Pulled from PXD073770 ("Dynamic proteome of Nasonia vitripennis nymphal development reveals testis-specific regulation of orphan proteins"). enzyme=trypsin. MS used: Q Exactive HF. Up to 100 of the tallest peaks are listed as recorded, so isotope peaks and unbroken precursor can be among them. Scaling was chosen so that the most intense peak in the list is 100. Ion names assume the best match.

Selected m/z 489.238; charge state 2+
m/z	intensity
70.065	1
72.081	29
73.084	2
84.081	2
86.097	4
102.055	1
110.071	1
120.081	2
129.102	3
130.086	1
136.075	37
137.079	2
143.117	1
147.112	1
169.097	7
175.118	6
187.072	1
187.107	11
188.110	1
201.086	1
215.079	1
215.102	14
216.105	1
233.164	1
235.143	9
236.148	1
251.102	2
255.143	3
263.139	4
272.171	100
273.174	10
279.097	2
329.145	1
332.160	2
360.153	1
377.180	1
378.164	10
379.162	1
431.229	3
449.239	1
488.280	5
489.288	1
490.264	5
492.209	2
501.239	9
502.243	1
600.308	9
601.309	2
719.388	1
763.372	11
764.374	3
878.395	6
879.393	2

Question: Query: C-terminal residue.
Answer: R = arginine.

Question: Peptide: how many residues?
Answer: 8 amino acid residues.

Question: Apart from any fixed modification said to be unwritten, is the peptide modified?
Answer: No.

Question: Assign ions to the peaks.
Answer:
  70.065 imm P
  72.081 imm V
  73.084 imm V isotope
  136.075 imm Y
  137.079 imm Y isotope
  175.118 y(1)
  187.107 a(2)
  188.110 a(2) isotope
  215.102 b(2)
  216.105 b(2) isotope
  235.143 internal YV-28
  236.148 internal YV-28 isotope
  251.102 internal DY-28
  255.143 y(2)-17
  263.139 internal YV
  272.171 y(2)
  273.174 y(2) isotope
  279.097 internal DY
  329.145 internal VND
  360.153 b(3)-18
  377.180 internal YVN
  378.164 b(3)
  492.209 internal DYVN
  501.239 y(4)
  502.243 y(4) isotope
  600.308 y(5)
  601.309 y(5) isotope
  763.372 y(6)
  764.374 y(6) isotope
  878.395 y(7)
  879.393 y(7) isotope

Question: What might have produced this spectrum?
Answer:
1. VDYVNDPR (prob. 99%)